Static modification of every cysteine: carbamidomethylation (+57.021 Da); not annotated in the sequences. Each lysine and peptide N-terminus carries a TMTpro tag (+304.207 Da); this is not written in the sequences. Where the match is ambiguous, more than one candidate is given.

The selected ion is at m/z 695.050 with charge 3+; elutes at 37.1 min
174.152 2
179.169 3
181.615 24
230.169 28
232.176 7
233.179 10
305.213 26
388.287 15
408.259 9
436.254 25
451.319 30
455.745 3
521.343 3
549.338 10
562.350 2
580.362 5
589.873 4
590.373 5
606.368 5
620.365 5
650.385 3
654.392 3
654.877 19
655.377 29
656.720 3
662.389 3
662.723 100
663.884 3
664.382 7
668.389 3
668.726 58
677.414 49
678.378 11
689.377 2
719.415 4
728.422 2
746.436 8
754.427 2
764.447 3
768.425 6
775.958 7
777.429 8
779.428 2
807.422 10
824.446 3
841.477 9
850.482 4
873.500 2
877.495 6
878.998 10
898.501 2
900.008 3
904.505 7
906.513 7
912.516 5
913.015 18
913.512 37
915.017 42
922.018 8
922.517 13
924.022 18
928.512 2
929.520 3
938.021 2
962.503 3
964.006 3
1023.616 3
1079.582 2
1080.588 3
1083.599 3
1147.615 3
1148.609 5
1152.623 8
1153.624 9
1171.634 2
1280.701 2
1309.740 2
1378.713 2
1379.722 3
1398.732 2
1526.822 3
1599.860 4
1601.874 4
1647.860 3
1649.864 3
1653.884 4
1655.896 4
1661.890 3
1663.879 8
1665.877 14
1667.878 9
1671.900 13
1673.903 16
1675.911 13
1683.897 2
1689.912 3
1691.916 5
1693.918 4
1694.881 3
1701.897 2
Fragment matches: y3 (677.414) | y1 (451.319) | b6-H3PO4^2 isotope (655.377) | tag ion (305.213) | b1 (436.254) | b6-H3PO4^2 (654.877) | b3 (678.378) | b2 (549.338) | b4 (807.422) | a1 (408.259) | y4-H3PO4 (746.436) | b5^2 (620.365) | y5-H3PO4^2 isotope (590.373) | y2 (580.362) | y5-H3PO4^2 (589.873) | precursor-H3PO4^3 (662.389) | y6-H3PO4^2 (654.392) | a3 (650.385) | a2 (521.343) | y8^2 (824.446) | precursor-NH3^3 (689.377) | y2-H2O (562.350) | a4 (779.428)
Match: MLEEKS[Phospho]PEK (0.99)
PTMs: phosphorylation on S6; Monoisotopic mass: 2082.1254 Da; Source protein: Microtubule-associated protein 1A (MAP1A, P78559); Location: 1595-1603; Neutral mass: 2082.128 Da; Stretches of unproven order: none

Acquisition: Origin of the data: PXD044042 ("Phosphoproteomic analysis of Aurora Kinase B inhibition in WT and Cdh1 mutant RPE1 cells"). The sample was prepared from Homo sapiens. Experimental condition: strain: RPE1; material: cells; tmt mix: wild type and Cdh1 mutant, barasertib and untreated. Proteins were subjected to digestion with trypsin. The fragmentation method was HCD, and the measurements were made on Orbitrap Eclipse.